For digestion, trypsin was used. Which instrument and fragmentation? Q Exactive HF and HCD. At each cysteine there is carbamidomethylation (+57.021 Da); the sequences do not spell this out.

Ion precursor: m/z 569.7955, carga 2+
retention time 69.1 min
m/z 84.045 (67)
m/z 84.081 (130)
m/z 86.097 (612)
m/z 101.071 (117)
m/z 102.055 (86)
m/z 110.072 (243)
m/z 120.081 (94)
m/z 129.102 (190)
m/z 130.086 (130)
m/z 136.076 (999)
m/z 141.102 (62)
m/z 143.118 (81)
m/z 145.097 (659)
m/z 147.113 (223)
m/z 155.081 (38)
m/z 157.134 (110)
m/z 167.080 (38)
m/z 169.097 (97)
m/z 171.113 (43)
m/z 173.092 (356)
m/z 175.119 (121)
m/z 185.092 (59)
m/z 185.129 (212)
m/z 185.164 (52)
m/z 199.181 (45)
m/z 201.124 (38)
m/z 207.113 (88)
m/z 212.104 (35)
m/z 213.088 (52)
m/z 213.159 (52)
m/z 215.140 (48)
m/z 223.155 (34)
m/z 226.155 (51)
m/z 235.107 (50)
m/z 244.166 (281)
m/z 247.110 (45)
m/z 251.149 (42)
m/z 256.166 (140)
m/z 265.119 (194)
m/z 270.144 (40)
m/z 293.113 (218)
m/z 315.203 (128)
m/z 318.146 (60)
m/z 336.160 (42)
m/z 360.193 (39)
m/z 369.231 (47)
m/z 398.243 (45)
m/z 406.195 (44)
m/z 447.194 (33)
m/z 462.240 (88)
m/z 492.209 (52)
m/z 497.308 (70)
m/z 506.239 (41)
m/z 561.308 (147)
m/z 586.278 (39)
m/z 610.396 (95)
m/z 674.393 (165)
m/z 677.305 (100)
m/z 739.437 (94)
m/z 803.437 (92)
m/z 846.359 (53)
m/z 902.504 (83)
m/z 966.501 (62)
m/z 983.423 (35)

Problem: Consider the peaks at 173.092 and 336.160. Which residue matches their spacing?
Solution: The match is tyrosine (Y): gap 163.068, residue mass 163.063.

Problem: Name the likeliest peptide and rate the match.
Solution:
1. TAYEIVM[Oxidation]APK [0.99]

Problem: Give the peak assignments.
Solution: 84.045: immonium E-H2O | 84.081: immonium K-NH3 | 86.097: immonium L/I | 102.055: immonium E | 129.102: y1-H2O | 130.086: y1-NH3 | 136.076: immonium Y | 141.102: int. AP-CO | 145.097: a2 | 147.113: y1 | 155.081: b2-H2O | 169.097: int. AP | 173.092: b2 | 185.164: int. IV-CO | 207.113: int. AY-CO | 213.159: int. IV | 226.155: y2-H2O | 235.107: int. AY | 244.166: y2 | 247.110: int. VM[Oxidation] | 265.119: int. YE-CO | 293.113: int. YE | 315.203: y3 | 318.146: b3-H2O | 336.160: b3 | 360.193: int. IVM[Oxidation] | 398.243: y4-CH4SO | 406.195: int. YEI | 447.194: b4-H2O | 462.240: y4 | 497.308: y5-CH4SO | 561.308: y5 | 610.396: y6-CH4SO | 674.393: y6 | 739.437: y7-CH4SO | 803.437: y7 | 902.504: y8-CH4SO | 966.501: y8

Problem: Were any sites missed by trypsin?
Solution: No missed cleavages.